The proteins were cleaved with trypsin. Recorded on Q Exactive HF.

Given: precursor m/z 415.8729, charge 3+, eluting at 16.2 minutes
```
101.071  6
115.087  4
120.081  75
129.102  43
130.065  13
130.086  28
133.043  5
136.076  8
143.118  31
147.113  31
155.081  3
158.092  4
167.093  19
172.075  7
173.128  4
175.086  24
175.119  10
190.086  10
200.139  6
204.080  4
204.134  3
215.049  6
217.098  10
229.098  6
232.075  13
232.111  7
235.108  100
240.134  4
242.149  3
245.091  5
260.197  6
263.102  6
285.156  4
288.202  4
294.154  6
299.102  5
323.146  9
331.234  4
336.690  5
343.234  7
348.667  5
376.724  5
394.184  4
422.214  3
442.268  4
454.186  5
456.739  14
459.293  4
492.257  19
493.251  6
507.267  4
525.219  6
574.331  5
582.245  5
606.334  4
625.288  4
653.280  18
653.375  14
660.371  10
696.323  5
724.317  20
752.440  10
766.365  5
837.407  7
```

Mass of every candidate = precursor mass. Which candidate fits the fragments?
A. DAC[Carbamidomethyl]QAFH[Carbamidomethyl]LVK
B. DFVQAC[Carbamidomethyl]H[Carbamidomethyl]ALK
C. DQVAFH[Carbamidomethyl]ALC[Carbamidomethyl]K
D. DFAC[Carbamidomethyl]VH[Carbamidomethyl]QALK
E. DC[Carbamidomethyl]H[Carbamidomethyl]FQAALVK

The answer is D, DFAC[Carbamidomethyl]VH[Carbamidomethyl]QALK. Matched b and y ions per candidate: 1 for A, 5 for B, 1 for C, 10 for D and 1 for E.

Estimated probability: 90%
Matched peaks:
| m/z | ion |
|---|---|
| 101.071 | imm Q |
| 120.081 | imm F |
| 129.102 | y1-H2O |
| 130.086 | y1-NH3 |
| 133.043 | imm C(cam) |
| 147.113 | y1 |
| 204.080 | internal AC[Carbamidomethyl]-CO |
| 232.075 | internal AC[Carbamidomethyl] |
| 235.108 | a2 |
| 245.091 | b2-H2O |
| 260.197 | y2 |
| 263.102 | b2 |
| 294.154 | internal VH[Carbamidomethyl] |
| 323.146 | internal H[Carbamidomethyl]Q |
| 331.234 | y3 |
| 376.724 | y6^2+ |
| 394.184 | internal H[Carbamidomethyl]QA |
| 422.214 | internal VH[Carbamidomethyl]Q |
| 442.268 | y4-NH3 |
| 454.186 | internal C[Carbamidomethyl]VH[Carbamidomethyl] |
| 456.739 | y7^2+ |
| 459.293 | y4 |
| 492.257 | y8^2+ |
| 493.251 | internal VH[Carbamidomethyl]QA |
| 507.267 | internal H[Carbamidomethyl]QAL |
| 582.245 | internal C[Carbamidomethyl]VH[Carbamidomethyl]Q |
| 653.375 | y5 |
| 752.440 | y6 |